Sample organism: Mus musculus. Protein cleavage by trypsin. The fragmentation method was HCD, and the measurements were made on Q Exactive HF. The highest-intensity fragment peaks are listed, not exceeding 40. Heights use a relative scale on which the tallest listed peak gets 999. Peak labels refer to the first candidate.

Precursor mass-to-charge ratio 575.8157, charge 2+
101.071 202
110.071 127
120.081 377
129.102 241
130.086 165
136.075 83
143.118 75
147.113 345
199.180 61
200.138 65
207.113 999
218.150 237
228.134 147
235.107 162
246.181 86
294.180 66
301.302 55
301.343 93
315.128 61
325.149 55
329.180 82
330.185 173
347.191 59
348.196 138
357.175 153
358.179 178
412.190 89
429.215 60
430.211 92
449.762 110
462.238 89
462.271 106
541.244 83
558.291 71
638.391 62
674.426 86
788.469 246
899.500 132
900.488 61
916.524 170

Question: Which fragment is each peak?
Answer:
147.113,y1
246.181,y2
462.271,y4
674.426,y6
788.469,y7
916.524,y8
235.107,b2
129.102,y1-H2O
130.086,y1-NH3
899.500,y8-NH3
207.113,a2
330.185,int. LCL
430.211,int. NVLC
101.071,imm(Q)
120.081,imm(F)

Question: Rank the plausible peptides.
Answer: SFQNVLCLVK
Conf.: almost certain
Alternatives: none

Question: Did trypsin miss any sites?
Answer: No missed sites.

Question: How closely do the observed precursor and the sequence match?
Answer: With a calculated m/z of 575.8181, the error comes to -4.1 ppm.

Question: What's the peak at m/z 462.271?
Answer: That peak, m/z 462.271, is y4: the last 4 residues (CLVK), charge 1+.